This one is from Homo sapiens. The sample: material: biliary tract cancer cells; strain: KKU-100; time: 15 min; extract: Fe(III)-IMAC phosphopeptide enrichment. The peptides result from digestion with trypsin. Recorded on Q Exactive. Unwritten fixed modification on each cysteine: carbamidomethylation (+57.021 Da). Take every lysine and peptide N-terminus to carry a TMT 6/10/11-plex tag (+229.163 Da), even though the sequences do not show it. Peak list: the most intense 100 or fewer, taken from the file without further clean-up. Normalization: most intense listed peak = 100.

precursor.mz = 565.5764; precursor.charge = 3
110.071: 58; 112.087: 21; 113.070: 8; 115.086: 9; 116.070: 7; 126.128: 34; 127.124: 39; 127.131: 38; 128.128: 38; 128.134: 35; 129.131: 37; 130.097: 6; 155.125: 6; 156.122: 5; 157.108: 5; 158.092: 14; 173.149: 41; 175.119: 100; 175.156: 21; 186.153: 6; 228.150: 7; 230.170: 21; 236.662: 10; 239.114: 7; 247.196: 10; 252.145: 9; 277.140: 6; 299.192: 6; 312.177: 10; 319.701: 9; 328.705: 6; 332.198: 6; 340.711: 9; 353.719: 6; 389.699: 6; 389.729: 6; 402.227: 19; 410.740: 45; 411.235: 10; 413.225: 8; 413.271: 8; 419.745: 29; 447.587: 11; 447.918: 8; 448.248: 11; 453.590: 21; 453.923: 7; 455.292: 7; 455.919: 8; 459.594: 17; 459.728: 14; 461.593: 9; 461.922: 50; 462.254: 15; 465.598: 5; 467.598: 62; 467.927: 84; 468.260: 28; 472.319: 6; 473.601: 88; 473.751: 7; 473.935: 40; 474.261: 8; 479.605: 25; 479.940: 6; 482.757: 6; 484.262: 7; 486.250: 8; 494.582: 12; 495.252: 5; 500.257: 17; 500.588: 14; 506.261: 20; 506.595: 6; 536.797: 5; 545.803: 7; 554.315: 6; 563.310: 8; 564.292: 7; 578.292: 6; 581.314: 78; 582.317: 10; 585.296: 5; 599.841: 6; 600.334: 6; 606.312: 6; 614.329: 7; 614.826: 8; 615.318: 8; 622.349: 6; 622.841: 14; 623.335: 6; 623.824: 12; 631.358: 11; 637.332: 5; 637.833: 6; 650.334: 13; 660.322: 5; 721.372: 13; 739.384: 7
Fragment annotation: no ion series assigned
Candidate: unassigned